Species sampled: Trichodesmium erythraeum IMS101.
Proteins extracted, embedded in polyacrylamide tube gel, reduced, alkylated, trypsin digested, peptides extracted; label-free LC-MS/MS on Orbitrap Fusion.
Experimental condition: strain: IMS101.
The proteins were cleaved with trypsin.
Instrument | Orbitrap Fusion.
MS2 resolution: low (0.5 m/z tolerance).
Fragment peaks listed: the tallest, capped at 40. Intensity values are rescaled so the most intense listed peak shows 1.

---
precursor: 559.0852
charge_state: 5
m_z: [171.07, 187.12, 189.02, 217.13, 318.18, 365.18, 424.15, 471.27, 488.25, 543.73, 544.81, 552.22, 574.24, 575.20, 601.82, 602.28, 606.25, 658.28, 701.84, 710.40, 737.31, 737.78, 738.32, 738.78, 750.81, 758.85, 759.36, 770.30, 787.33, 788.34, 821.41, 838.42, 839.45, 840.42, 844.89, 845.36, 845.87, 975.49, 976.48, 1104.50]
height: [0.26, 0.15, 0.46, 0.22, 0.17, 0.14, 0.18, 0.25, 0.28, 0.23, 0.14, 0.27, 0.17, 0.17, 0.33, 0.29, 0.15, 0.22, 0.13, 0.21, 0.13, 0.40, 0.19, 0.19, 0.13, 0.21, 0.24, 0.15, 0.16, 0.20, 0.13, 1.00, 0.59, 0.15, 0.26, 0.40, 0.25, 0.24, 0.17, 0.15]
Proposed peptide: SETLKDNSEVGDNSLVQHPNRPLNK
Confidence: 99%
Formula: C116H191N37O43 | Theoretical neutral mass: 2790.3896 Da | Error: -0.0 ppm | Intensity explained: 54% | Backbone bonds with an ion: 10 of 24 | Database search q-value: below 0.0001 | Organism: Trichodesmium erythraeum | Stretches of unproven order: S1-E2, L4-N7, S8-D12, V16-Q17, P19-R21, P22-K25
What each peak is: 189.02 = a2 | 217.13 = b2 | 318.18 = b3 | 471.27 = y4 | 488.25 = y8²⁺ | 552.22 = b10²⁺ or y9²⁺ | 601.82 = y10²⁺ | 658.28 = y11²⁺ | 701.84 = y12²⁺ | 759.36 = y13²⁺ | 770.30 = b7-H2O | 788.34 = b7 | 821.41 = y7-NH3 | 838.42 = y7 | 839.45 = y7 13C | 844.89 = b16²⁺ or y15²⁺ | 975.49 = y8 | 976.48 = y8 13C